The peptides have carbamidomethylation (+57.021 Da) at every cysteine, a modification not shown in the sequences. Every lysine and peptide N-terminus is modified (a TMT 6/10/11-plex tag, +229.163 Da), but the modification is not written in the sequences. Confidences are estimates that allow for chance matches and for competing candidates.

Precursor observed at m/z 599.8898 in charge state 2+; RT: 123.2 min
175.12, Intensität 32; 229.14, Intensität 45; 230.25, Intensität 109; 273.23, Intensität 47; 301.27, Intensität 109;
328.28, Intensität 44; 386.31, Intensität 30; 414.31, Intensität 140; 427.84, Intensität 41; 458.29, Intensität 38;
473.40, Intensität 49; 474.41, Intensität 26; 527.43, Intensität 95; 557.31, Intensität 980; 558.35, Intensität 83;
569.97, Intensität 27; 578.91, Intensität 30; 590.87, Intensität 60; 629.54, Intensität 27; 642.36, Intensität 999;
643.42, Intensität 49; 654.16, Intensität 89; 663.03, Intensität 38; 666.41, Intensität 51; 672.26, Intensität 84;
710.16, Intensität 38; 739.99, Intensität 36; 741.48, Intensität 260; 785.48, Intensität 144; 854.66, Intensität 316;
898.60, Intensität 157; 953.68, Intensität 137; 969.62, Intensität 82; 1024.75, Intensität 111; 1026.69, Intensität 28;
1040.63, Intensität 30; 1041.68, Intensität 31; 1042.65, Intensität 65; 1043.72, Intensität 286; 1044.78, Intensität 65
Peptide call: ALLDVIVAR (prob. 0.99)
PTMs: only the fixed ones | Chemical formula: C52[13C]4H100N13[15N]O14 | Precursor mass error: +0.2 ppm | Intensity explained: 77% | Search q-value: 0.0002 | Residues whose order the peaks leave open: none
Labelled peaks:
175.12, Intensität 32 = y1; 229.14, Intensität 45 = y2-NH3; 230.25, Intensität 109 = unknown; 273.23, Intensität 47 = a1; 301.27, Intensität 109 = b1;
328.28, Intensität 44 = unknown; 386.31, Intensität 30 = a2; 414.31, Intensität 140 = b2; 427.84, Intensität 41 = unknown; 458.29, Intensität 38 = y4;
473.40, Intensität 49 = unknown; 474.41, Intensität 26 = unknown; 527.43, Intensität 95 = b3; 557.31, Intensität 980 = y5; 558.35, Intensität 83 = y5 M+1;
569.97, Intensität 27 = unknown; 578.91, Intensität 30 = unknown; 590.87, Intensität 60 = parent-H2O++; 629.54, Intensität 27 = unknown; 642.36, Intensität 999 = b4;
643.42, Intensität 49 = b4 M+1; 654.16, Intensität 89 = unknown; 663.03, Intensität 38 = unknown; 666.41, Intensität 51 = unknown; 672.26, Intensität 84 = y6;
710.16, Intensität 38 = unknown; 739.99, Intensität 36 = unknown; 741.48, Intensität 260 = b5; 785.48, Intensität 144 = y7; 854.66, Intensität 316 = b6;
898.60, Intensität 157 = y8; 953.68, Intensität 137 = b7; 969.62, Intensität 82 = unknown; 1024.75, Intensität 111 = b8; 1026.69, Intensität 28 = unknown;
1040.63, Intensität 30 = unknown; 1041.68, Intensität 31 = unknown; 1042.65, Intensität 65 = unknown; 1043.72, Intensität 286 = unknown; 1044.78, Intensität 65 = unknown

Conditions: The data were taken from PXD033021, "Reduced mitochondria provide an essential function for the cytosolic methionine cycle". The sample is from Paratrimastix pyriformis. Conditions of this sample: material: cells; tmt channels: differential centrifugation subcellular fractions (LOPIT). Digestion of the proteins employed trypsin. Instrument: Orbitrap Fusion; fragmentation: CID. Fragments were measured at unit resolution, so match them within 0.5 m/z.